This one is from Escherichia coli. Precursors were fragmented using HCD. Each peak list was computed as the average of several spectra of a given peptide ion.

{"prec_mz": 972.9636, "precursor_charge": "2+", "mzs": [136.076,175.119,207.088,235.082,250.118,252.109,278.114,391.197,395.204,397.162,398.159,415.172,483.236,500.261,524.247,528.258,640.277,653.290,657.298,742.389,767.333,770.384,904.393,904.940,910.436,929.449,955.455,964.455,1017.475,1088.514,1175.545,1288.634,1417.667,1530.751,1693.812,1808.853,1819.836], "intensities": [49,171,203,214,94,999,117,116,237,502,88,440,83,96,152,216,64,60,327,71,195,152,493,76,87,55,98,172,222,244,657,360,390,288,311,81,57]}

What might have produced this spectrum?
HNYLEISAIHNEEGYR
Confidence in the match: 0.99
Next best: none in contention

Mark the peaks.
136.08: imm. Y | 175.12: y_1+ | 235.08: b_2-NH3+ | 250.12: internal NY-CO | 252.11: b_2+ | 278.11: internal NY | 391.20: internal NYL | 395.20: y_3+ | 397.16: b_3-H2O+ | 398.16: b_3-H2O+ 13C | 415.17: b_3+ | 500.26: a_4+ | 524.25: y_4+ | 528.26: b_4+ | 640.28: b_5-NH3+ | 653.29: y_5+ | 657.30: b_5+ | 742.39: a_6+ | 767.33: y_6+ | 770.38: b_6+ | 904.39: y_7+ | 910.44: b_8-H2O+ | 964.46: precursor-NH3++ | 1017.48: y_8+ | 1088.51: y_9+ | 1175.55: y_10+ | 1288.63: y_11+ | 1417.67: y_12+ | 1530.75: y_13+ | 1693.81: y_14+